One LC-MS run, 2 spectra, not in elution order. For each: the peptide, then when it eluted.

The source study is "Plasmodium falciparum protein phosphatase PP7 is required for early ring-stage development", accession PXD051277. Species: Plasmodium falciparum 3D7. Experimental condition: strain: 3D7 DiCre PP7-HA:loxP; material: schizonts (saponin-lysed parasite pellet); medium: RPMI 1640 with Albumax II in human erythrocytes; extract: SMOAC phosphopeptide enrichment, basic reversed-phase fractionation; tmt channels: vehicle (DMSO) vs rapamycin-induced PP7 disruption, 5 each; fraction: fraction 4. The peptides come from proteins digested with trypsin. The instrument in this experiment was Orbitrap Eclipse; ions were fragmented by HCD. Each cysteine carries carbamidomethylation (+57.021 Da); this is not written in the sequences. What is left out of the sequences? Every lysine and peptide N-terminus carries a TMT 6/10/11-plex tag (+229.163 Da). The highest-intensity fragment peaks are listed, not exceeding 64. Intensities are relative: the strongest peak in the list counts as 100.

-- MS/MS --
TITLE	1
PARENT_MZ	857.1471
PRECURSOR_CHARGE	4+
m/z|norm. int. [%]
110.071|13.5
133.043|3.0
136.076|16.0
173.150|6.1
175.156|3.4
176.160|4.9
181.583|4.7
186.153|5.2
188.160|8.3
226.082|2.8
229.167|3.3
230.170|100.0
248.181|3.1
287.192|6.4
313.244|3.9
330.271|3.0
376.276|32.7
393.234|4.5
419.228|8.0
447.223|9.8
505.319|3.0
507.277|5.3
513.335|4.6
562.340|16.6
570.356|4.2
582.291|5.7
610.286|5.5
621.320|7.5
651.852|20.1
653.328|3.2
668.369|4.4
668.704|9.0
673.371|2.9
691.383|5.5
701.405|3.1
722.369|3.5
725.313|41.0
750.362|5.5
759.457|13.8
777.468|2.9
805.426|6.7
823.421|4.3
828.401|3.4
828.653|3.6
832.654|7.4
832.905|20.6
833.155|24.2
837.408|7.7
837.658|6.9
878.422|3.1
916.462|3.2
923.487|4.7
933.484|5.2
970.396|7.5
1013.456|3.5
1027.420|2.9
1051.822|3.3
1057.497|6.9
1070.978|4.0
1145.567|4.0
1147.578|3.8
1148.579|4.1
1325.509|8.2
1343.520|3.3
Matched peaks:
tag ion 230.170
b4 725.313
y1 376.276
p-H3PO4++++ M+2 833.155
p-H3PO4++++ M+1 832.905
y9++ 651.852
y3 562.340
immonium Y 136.076
b2 447.223
y13+++ M+1 668.704
b10-H3PO4 1325.509
a2 419.228
b6 970.396
p-H3PO4++++ 832.654
y5 805.426
b1 287.192
a3 582.291
y4 691.383
b3 610.286
y6 933.484
y13+++ 668.369
y12++ 823.421
b14-H3PO4++ 1013.456
y6-NH3 916.462
int(DKVE) 701.405
immonium C(cam) 133.043
y2 505.319
y4-H2O 673.371
b7 1027.420
Best candidate: GCYDMNGS[Phospho]NDKVEDNVRQNEGEK
Confidence: high
RT: 58.1 min

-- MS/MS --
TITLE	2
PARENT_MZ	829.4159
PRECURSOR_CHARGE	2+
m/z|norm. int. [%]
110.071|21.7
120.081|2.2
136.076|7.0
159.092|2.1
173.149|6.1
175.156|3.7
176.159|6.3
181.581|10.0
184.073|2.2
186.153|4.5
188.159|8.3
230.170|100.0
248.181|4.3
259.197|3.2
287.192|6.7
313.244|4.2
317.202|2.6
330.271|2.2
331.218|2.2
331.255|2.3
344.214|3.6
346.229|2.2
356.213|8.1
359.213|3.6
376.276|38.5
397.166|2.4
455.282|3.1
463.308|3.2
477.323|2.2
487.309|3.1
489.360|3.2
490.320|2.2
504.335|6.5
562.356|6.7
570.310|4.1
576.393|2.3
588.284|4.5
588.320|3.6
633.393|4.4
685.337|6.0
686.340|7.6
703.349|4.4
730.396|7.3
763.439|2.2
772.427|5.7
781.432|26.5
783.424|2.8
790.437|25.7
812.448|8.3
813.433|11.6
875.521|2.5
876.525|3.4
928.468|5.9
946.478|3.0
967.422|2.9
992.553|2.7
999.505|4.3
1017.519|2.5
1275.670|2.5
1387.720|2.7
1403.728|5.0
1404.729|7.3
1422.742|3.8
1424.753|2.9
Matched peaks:
tag ion 230.170
y1 376.276
b2-H3PO4 356.213
y2 562.356
b1 287.192
b5-H3PO4 685.337
y3 633.393
b4-H3PO4 570.310
a1 259.197
b3-H3PO4 455.282
y5 875.521
immonium W 159.092
Best candidate: GS[Phospho]VDDLEAWK
Confidence: high
RT: 106.7 min